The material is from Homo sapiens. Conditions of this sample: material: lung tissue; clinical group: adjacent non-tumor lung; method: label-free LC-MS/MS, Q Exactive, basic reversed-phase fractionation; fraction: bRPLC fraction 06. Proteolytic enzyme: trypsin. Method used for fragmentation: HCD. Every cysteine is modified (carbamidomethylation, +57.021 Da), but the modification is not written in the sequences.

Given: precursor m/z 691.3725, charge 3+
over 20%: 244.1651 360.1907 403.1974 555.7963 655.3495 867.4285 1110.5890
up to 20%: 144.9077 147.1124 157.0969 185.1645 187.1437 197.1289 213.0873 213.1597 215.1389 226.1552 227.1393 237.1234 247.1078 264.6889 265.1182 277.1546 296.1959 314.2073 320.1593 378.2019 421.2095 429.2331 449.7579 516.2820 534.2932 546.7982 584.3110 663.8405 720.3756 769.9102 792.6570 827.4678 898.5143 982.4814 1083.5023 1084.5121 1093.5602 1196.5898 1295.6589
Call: [Carbamyl]-LYTLVLTDPDAPSRKDPK
Chance of being right: 99%
Elemental formula: C92H150N24O30 | Precursor mass error: +0.3 ppm | Bond coverage: 11 of 17 | Protein's organism: Homo sapiens | Measured neutral mass: 2071.096 Da
Marked peaks:
* 147.1124 = y1+ +K
* 244.1651 = y2+ +P
* 827.4678 = y7+
* 898.5143 = y8+ +A
* 449.7579 = y8++
* 1110.5890 = y10+ +PD
* 555.7963 = y10++
* 663.8405 = y12++ +TD
* 720.3756 = y13++ +L
* 769.9102 = y14++ +V
* 157.0969 = b1+ +[Carbamyl]-L
* 320.1593 = b2+ +Y
* 421.2095 = b3+ +T
* 534.2932 = b4+ +L
* 226.1552 = y2-H2O+
* 227.1393 = y2-NH3+
* 1093.5602 = y10-NH3+
* 546.7982 = y10-H2O++
* 403.1974 = b3-H2O+
* 516.2820 = b4-H2O+
* 185.1645 = LV-CO internal
* 187.1437 = TL-CO internal
* 197.1289 = TL-H2O internal
* 213.0873 = DP internal
* 213.1597 = LV internal
* 215.1389 = TL internal
* 237.1234 = YT-CO internal
* 247.1078 = YT-H2O internal
* 265.1182 = YT internal
* 296.1959 = TLV-H2O internal
* 314.2073 = TLV internal
* 360.1907 = YTL-H2O internal
* 378.2019 = YTL internal
* 429.2331 = VLTD internal
* 584.3110 = PSRKD internal